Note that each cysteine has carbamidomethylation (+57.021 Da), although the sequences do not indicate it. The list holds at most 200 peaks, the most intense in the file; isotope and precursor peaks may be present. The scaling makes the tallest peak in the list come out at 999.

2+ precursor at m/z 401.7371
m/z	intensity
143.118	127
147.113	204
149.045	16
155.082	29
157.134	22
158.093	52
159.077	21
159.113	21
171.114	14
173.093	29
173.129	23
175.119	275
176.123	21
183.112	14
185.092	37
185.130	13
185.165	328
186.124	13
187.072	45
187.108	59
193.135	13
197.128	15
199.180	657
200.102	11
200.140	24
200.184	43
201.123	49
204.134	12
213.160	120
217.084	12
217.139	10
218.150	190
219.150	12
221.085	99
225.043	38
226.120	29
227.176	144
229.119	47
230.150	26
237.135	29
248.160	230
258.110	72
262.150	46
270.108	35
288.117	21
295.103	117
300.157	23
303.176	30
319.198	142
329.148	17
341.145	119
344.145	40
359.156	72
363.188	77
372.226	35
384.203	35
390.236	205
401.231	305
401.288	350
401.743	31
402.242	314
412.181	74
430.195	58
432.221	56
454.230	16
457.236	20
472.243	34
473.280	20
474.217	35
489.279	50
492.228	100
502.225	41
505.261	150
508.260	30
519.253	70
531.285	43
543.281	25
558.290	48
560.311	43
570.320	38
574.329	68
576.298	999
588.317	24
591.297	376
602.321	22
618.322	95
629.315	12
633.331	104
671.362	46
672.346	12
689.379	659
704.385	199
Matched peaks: y1 at 147.113, y2 at 218.150, y3 at 319.198, y4 at 390.236, y5 at 505.261, y6 at 576.298, y7 at 689.379, b2 at 227.176, y2-H2O at 200.140, y2-NH3 at 201.123, y4-H2O at 372.226, y4-NH3 2+ at 187.108, y6-H2O at 558.290, a2 at 199.180, int(AT-H2O) at 155.082, int(LA-CO) at 157.134, int(AD-CO) at 159.077, int(AT) at 173.093, int(LA) at 185.130, int(AD) at 187.072, int(ADA) at 258.110, int(DAT-H2O) at 270.108, int(DAT) at 288.117, int(LAD) at 300.157, int(ADAT) at 359.156, a2 M+1 at 200.184
ID: ILADATAK, high, 99%
Formula: C35H63N9O12; Calculated mass: 801.4596 Da; Intensity explained: 45%; Bond coverage: 7 of 7; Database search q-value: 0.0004; Protein's organism: Homo sapiens; Precursor neutral mass: 801.460 Da; Residues whose order the peaks leave open: none

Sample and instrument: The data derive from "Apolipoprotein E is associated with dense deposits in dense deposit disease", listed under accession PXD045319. Sample source (organism): Homo sapiens. Sample details: material: laser-microdissected glomeruli (FFPE kidney biopsy); clinical group: C3 glomerulonephritis. The digesting enzyme was trypsin.